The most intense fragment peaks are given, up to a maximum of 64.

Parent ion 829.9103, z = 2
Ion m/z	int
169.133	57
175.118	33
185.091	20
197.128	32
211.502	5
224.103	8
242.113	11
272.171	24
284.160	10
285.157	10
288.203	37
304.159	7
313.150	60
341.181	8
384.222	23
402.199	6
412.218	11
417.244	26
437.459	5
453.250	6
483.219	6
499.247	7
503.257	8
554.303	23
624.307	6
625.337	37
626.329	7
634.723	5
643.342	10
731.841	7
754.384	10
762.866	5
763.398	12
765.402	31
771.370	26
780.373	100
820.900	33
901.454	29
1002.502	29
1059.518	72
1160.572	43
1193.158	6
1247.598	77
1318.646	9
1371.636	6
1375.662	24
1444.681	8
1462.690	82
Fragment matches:
- 169.133: a(2)
- 175.118: y(1)
- 185.091: PS internal
- 197.128: b(2)
- 224.103: PSG-H2O internal
- 242.113: PSG internal
- 284.160: b(3)
- 288.203: y(2)
- 313.150: PSGA internal
- 341.181: b(4)
- 384.222: a(5)
- 412.218: b(5)
- 417.244: y(3)
- 499.247: b(6)
- 554.303: y(4)
- 624.307: y(11)(2+)
- 625.337: y(5)
- 731.841: y(14)(2+)
- 754.384: y(6)
- 771.370: y(15)-H2O(2+)
- 780.373: y(15)(2+)
- 820.900: parent-H2O(2+)
- 901.454: y(7)
- 1002.502: y(8)
- 1059.518: y(9)
- 1160.572: y(10)
- 1247.598: y(11)
- 1318.646: y(12)
- 1375.662: y(13)
- 1444.681: y(14)-H2O
- 1462.690: y(14)
Top candidate: VPSGASTGTFEAHELR (99%)
Modifications: none
Molecular formula: C71H111N21O25
Error: +0.0 ppm
Share of listed intensity explained: 86%
Backbone bonds with an ion: 15 of 15
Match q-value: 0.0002
Stretches of unproven order: none

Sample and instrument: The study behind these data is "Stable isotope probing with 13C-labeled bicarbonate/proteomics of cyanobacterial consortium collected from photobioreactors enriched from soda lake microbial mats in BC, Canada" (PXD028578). This sample is of Phormidium sp. OSCR origin. Stable isotope probing with 13C-bicarbonate combined with metaproteomics was used to follow carbon transfer from the cyanobacterium Candidatus Phormidium alkaliphilum to heterotrophic members of an alkaliphilic soda-lake consortium. Cultures from a stirred photobioreactor received 2% 13C bicarbonate under a 16:8 h light:dark cycle. Samples were taken initially and at the end of each day and night over two days. Experimental condition: material: cell pellet; treatment: 13C-bicarbonate (2% 13C); setting: stirred photobioreactor, 16:8 h light:dark. Enzyme: trypsin. How were the spectra acquired? On Q Exactive, using HCD.